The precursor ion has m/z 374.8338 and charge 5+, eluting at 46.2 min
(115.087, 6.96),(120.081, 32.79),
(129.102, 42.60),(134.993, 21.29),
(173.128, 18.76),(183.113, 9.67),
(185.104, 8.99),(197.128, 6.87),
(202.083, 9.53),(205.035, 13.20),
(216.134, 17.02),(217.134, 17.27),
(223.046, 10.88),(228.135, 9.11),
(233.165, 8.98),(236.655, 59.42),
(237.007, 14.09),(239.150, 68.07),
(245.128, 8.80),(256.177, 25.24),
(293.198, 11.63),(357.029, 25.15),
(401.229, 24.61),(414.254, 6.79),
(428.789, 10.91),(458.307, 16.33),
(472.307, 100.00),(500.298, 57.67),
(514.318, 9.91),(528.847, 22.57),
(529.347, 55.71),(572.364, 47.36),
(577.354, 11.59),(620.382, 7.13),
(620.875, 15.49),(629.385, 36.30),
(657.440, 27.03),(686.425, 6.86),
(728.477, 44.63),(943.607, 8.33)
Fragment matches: 472.307 is y9^2; 239.150 is b2-NH3; 500.298 is b4; 529.347 is y5; 572.364 is y11^2; 728.477 is y7; 629.385 is y12^2; 120.081 is b2-NH3^2; 657.440 is y6; 256.177 is b2; 401.229 is internal-RPF; 528.847 is y10^2; 217.134 is internal-PF-CO; 216.134 is internal-SK; 458.307 is y4; 620.875 is y12-NH3^2; 428.789 is y8^2; 202.083 is internal-NS; 228.135 is internal-LN; 245.128 is internal-PF; 943.607 is y9; 620.382 is y12-H2O^2
Leading candidate: VRPFLNSISKAKAARLV, probability 99%
Mods: none
Theoretical neutral mass: 1869.1312 Da
Precursor error: +0.7 ppm
Intensity explained: 69%
Bonds covered: 11 of 16
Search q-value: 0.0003
Taxon: Homo sapiens
Neutral mass: 1869.133 Da
Stretches of unproven order: V1-R2, P3-F4, A14-V17

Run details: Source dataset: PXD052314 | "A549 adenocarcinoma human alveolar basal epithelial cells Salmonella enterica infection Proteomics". The study's record names Escherichia coli and Homo sapiens. Digestion: none; peptides measured without protease treatment. Spectra from Orbitrap Exploris 480, fragmentation method HCD.